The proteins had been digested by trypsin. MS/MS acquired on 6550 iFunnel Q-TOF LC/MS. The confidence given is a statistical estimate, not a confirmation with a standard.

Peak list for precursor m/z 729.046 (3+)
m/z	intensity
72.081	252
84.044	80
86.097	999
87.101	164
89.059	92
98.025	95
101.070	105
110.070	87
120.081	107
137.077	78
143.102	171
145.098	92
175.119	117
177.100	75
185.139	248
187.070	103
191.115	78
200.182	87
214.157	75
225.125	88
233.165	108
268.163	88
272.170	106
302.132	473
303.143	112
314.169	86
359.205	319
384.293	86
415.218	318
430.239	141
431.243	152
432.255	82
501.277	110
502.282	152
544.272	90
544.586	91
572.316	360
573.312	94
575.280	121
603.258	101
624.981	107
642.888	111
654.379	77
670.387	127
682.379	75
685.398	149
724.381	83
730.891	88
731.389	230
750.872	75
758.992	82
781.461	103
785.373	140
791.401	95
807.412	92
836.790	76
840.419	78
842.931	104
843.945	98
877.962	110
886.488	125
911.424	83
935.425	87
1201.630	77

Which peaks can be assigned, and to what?
imm. L/I (86.097), b3 (302.132), y6 (572.316), y3 (359.205), b4 (415.218), imm. V (72.081), imm. L/I M+1 (87.101), y7 (685.398), y4 (430.239), y1 (175.119), y5 (501.277), y2 (272.170), imm. Q (101.070), b8 (781.461), internal GE (187.070), a2 (145.098), internal LPG (268.163), internal AEL (314.169), imm. E-18 (84.044), y11-17 (1201.630), a7 (654.379), b7 (682.379)

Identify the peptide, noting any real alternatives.
TAELPGLVGEYEQLLAAASPR
Assignment confidence: near certain

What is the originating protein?
Medium-chain-fatty-acid CoA ligase (PP_0763, Q88PT5), residues 152 to 172.

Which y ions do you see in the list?
y1, y2, y3, y4, y5, y6 and y7.

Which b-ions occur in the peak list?
b3, b4, b7 and b8.